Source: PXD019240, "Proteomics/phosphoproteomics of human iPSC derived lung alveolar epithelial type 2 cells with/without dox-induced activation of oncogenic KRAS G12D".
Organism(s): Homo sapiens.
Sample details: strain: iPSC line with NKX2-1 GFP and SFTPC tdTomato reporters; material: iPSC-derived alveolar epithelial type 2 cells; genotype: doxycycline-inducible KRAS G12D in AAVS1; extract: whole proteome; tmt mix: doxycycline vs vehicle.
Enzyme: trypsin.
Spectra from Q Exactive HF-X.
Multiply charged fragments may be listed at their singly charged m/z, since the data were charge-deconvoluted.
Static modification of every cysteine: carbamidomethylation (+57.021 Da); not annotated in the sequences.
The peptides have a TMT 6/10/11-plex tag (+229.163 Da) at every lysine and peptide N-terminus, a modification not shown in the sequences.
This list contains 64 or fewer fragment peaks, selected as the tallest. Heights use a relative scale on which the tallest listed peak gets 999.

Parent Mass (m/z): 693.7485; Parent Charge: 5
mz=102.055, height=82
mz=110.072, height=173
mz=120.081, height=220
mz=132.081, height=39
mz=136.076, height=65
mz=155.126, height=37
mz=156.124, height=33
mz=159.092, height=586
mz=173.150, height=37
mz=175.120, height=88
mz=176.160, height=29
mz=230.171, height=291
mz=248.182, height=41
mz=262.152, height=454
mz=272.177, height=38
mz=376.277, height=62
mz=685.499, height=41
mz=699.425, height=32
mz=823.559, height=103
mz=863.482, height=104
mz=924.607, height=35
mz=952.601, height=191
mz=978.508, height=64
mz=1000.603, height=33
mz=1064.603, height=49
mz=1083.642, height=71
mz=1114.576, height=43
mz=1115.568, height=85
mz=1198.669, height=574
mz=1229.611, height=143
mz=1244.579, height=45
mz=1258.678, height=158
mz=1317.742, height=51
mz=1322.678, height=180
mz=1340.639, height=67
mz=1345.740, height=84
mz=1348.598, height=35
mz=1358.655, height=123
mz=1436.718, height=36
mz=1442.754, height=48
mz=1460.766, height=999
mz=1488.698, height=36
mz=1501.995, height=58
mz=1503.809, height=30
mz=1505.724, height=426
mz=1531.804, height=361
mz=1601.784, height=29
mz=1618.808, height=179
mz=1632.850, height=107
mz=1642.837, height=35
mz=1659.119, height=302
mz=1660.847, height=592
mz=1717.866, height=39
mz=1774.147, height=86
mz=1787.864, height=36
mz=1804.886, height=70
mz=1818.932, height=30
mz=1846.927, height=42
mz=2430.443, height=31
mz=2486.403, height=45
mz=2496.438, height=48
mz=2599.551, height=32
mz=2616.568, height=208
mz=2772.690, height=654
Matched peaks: y1+ 175.120, y2+ 262.152, y5+ 863.482, y6+ 978.508, y7+ 1115.568, y8+ 1229.611, y9+ 1358.655, y10+ 1505.724, y11+ 1618.808, y12+ 1804.886, b3+ 823.559, b4+ 952.601, b5+ 1083.642, b6+ 1198.669, b7+ 1345.740, b8+ 1460.766, b9+ 1531.804, b10+ 1660.847, b11+ 1846.927, y9-H2O+ 1340.639, y10-NH3+ 1488.698, y11-NH3+ 1601.784, y12-NH3+ 1787.864, b8-H2O+ 1442.754, b10-H2O+ 1642.837, a4+ 924.607, a7+ 1317.742, a9+ 1503.809, a10+ 1632.850, a11+ 1818.932, imm(E) 102.055, imm(H) 110.072, imm(F) 120.081, imm(W) 159.092, whole tag 230.171
Ranking:
1. VKHEMDFDAEWLFENHDEKDSR - 99%
Modifications: only the fixed ones | Formula: C145[13C]12H233N36[15N]3O47S | Intensity explained: 72% | Backbone bonds with an ion: 17 of 21 | Protein: Activity-dependent neuroprotector homeobox protein (ADNP, Q9H2P0) | Residues: 834-855 | Precursor neutral mass: 3463.706 Da